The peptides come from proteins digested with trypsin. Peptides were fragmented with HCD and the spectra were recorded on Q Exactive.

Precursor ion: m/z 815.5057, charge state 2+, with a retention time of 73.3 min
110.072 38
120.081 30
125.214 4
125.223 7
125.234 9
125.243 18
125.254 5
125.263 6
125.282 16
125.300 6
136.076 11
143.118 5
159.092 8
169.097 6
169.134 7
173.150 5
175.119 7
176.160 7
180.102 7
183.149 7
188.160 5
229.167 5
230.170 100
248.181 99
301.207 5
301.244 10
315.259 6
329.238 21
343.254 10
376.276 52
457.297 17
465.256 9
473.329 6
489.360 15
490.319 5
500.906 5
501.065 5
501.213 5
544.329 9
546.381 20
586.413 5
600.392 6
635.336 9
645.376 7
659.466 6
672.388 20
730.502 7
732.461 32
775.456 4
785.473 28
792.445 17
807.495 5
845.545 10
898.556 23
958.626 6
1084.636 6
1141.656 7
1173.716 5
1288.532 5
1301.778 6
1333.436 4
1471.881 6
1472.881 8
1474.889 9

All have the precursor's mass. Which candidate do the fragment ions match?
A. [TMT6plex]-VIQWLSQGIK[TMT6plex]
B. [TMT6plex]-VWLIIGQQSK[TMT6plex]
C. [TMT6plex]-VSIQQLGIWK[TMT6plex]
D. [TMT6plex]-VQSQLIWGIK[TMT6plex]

Choose D, [TMT6plex]-VQSQLIWGIK[TMT6plex]. Per candidate, the matched b and y ions number 7 for A, 3 for B, 7 for C and 16 for D.

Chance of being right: 0.99
Peak annotations: imm(W) at 159.092, whole tag at 230.170, a1 at 301.244, b1 at 329.238, y1 at 376.276, b2 at 457.297, y2 at 489.360, b3 at 544.329, y3 at 546.381, b4 at 672.388, y4 at 732.461, b5 at 785.473, y5 at 845.545, b6 at 898.556, y6 at 958.626, b7 at 1084.636, b8 at 1141.656, y8 at 1173.716, y9 at 1301.778